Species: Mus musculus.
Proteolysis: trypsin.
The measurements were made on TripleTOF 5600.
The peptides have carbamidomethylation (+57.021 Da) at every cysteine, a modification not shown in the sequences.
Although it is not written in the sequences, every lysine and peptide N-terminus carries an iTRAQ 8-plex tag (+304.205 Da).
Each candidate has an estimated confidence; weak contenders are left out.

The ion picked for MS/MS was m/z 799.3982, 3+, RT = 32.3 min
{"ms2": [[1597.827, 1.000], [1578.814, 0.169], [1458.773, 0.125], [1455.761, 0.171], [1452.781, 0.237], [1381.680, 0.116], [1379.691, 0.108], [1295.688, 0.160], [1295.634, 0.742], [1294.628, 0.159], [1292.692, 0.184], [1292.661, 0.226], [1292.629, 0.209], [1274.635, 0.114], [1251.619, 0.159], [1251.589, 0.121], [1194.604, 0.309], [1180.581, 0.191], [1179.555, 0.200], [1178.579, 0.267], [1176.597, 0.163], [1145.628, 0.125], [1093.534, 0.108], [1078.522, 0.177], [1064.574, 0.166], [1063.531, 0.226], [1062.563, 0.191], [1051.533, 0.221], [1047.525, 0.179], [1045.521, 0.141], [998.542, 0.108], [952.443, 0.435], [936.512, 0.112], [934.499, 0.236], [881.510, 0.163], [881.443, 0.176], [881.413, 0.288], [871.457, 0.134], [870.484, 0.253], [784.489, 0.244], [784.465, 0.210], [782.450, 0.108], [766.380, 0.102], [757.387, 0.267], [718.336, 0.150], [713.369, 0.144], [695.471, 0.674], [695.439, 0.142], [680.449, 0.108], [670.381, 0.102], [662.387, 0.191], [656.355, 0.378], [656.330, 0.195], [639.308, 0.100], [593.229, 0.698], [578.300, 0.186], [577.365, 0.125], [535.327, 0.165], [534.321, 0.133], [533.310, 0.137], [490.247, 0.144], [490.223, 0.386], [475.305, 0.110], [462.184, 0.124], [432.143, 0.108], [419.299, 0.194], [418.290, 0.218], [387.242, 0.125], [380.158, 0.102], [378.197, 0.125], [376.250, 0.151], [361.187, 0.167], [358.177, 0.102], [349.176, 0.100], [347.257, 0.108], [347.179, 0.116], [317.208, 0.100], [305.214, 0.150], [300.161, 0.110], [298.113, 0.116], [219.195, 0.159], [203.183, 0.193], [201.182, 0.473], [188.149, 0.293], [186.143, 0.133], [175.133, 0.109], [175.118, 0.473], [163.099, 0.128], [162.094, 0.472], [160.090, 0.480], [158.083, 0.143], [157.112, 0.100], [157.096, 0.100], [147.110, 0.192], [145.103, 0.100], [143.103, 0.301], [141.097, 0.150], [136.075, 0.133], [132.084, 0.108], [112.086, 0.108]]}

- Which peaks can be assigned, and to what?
  y(1) at 175.118, y(5) at 656.355, y(6) at 757.387, y(7) at 870.484, y(8) at 998.542, y(9) at 1145.628, b(1) at 376.250, b(3) at 578.300, b(5) at 766.380, b(6) at 881.413, b(7) at 952.443, b(8) at 1051.533, b(9) at 1180.581, b(10) at 1251.589, immonium R-NH3 at 112.086, intact tag at 305.214

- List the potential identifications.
  ASDSTDAVEAFQLTPQQQR - 99%

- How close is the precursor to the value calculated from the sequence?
  Theory gives m/z 799.4047; the error is then -8.1 ppm.